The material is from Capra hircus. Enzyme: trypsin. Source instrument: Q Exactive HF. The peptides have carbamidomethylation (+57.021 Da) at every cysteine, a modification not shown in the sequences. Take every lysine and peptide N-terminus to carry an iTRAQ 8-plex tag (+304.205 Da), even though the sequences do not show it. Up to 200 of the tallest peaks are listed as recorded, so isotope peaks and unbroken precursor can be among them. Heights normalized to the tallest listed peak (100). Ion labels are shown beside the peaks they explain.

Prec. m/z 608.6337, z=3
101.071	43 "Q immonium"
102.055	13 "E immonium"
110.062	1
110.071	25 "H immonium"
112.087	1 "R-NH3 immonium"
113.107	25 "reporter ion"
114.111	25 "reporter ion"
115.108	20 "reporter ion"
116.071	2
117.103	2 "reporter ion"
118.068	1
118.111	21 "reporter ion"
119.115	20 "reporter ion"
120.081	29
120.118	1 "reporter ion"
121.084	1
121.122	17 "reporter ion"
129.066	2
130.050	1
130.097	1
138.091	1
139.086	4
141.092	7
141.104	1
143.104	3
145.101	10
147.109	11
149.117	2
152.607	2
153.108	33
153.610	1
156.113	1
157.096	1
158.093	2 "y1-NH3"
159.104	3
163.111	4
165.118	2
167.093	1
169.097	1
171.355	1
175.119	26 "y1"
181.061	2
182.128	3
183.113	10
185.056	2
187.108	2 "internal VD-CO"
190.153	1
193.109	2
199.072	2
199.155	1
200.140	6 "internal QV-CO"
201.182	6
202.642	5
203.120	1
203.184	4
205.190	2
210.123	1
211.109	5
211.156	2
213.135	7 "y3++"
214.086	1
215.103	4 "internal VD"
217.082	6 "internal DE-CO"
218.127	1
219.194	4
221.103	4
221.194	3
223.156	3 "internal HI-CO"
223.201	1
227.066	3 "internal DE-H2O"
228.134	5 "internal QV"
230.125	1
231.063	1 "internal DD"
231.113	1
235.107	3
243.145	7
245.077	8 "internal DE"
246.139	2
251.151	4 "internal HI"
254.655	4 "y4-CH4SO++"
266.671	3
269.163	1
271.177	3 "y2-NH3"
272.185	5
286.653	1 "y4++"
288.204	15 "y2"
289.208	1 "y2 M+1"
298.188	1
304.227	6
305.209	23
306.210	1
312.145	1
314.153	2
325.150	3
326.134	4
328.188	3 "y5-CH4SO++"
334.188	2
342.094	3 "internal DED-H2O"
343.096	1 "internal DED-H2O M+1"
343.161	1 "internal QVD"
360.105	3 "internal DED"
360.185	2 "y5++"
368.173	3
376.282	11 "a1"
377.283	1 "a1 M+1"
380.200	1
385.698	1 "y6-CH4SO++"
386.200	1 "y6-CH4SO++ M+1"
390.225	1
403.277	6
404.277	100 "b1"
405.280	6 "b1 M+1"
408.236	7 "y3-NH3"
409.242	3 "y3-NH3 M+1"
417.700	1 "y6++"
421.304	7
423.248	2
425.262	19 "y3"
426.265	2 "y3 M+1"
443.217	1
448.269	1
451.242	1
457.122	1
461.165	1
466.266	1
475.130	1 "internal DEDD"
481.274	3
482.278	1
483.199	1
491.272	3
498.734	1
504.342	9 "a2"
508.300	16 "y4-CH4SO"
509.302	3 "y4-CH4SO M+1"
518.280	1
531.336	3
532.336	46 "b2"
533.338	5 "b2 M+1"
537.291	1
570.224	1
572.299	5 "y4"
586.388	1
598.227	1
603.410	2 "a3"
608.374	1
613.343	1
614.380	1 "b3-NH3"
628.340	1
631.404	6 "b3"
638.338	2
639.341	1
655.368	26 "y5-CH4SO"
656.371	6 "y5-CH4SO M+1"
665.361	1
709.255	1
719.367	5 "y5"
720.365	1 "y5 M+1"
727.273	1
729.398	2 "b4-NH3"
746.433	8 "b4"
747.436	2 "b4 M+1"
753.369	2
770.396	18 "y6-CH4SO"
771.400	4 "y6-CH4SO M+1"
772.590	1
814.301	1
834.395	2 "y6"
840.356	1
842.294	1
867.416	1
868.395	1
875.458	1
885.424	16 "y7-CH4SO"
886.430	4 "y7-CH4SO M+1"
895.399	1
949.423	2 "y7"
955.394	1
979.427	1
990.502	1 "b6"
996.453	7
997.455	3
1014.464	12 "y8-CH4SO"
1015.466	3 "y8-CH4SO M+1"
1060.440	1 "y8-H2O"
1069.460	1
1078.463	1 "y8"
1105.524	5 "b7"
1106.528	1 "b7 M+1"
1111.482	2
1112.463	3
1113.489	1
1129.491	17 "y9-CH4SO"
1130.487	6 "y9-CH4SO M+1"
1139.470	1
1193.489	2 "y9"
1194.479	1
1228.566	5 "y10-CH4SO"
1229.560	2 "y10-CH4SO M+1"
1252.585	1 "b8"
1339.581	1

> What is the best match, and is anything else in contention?
VQVDEDDFM(+15.99)HIR
Probability: 99%